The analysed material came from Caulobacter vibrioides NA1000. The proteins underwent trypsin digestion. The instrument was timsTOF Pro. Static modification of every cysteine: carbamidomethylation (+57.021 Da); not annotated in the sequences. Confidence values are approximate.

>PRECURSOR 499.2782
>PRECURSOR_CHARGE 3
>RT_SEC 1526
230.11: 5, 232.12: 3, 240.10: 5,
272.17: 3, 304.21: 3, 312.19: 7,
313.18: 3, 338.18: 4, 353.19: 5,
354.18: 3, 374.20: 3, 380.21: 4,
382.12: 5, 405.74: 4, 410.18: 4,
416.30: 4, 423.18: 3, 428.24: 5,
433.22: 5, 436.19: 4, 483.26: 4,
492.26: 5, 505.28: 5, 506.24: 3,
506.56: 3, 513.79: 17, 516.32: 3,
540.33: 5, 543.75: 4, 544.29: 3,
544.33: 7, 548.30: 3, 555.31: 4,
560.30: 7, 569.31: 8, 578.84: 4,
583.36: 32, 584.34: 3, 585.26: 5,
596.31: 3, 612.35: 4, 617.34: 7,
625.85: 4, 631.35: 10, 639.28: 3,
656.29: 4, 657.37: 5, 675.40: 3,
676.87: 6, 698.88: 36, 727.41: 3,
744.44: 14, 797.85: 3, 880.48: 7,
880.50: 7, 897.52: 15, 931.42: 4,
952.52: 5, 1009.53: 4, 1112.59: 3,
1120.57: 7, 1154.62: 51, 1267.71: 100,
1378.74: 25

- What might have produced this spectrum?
  VELQESARPLTPR (prob. 99%)

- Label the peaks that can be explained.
  1267.71 (y(11)+); 1154.62 (y(10)+); 698.88 (y(12)++); 583.36 (y(5)+); 1378.74 (y(12)-H2O+); 513.79 (y(9)++); 897.52 (y(8)+); 569.31 (y(10)-NH3++); 312.19 (internal-PLT); 880.50 (y(8)-NH3+); 505.28 (y(9)-NH3++); 625.85 (y(11)-NH3++); 1009.53 (y(9)-NH3+); 405.74 (y(7)++); 272.17 (y(2)+)

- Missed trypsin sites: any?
  The peptide contains none.